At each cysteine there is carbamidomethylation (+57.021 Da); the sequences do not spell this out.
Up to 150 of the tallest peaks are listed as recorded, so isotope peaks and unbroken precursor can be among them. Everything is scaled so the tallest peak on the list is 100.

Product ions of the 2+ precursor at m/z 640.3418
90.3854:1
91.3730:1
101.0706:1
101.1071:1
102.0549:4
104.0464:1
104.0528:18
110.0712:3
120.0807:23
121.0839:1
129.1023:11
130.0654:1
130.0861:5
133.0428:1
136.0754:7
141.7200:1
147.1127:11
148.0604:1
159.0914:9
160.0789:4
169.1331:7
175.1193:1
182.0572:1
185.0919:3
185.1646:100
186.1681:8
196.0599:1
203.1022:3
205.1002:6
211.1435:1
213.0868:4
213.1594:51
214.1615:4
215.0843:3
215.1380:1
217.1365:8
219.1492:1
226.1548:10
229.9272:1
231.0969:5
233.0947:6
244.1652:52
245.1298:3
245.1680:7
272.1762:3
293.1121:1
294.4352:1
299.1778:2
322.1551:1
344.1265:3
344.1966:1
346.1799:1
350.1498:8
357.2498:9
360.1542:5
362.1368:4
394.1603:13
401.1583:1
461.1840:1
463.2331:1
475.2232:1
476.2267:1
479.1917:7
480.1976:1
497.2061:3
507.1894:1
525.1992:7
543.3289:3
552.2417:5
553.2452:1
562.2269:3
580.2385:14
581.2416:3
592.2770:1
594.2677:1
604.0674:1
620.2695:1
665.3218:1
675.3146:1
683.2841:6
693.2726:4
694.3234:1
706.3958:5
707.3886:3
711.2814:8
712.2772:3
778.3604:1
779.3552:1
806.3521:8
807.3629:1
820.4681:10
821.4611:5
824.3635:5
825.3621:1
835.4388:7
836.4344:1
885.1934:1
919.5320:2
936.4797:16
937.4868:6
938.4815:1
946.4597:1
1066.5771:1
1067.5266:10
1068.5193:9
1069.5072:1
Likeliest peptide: VLMTEYWIPK
Chance of being right: 99%
PTMs: none; Elemental formula: C62H94N12O15S; Cleavages seen: 8 of 9; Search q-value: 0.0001; Order not shown by the fragments: V1-L2
Peak annotations: 101.1071 imm(K), 102.0549 imm(E), 104.0528 imm(M), 129.1023 y(1)-H2O, 130.0861 y(1)-NH3, 136.0754 imm(Y), 147.1127 y(1), 159.0914 imm(W), 185.1646 a(2), 186.1681 a(2) isotope, 203.1022 int. TE-CO, 205.1002 int. MT-CO, 211.1435 int. IP, 213.0868 int. TE-H2O, 213.1594 b(2), 214.1615 b(2) isotope, 215.0843 int. MT-H2O, 217.1365 int. LM-CO, 226.1548 y(2)-H2O, 231.0969 int. TE, 233.0947 int. MT, 244.1652 y(2), 245.1298 int. LM, 245.1680 y(2) isotope, 293.1121 int. EY, 322.1551 int. YW-CO, 344.1265 int. MTE-H2O, 344.1966 b(3), 346.1799 int. LMT, 350.1498 int. YW, 357.2498 y(3), 362.1368 int. MTE, 394.1603 int. TEY, 461.1840 int. EYW-H2O, 463.2331 int. YWI, 475.2232 int. LMTE, 476.2267 int. LMTE isotope, 479.1917 int. EYW, 480.1976 int. EYW isotope, 525.1992 int. MTEY, 543.3289 y(4), 580.2385 int. TEYW, 581.2416 int. TEYW isotope, 592.2770 int. EYWI, 706.3958 y(5), 835.4388 y(6), 936.4797 y(7), 937.4868 y(7) isotope, 1067.5266 y(8)

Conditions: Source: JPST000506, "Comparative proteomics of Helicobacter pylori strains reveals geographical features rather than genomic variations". Recorded for this sample: organism: Helicobacter pylori. The digest was prepared with trypsin.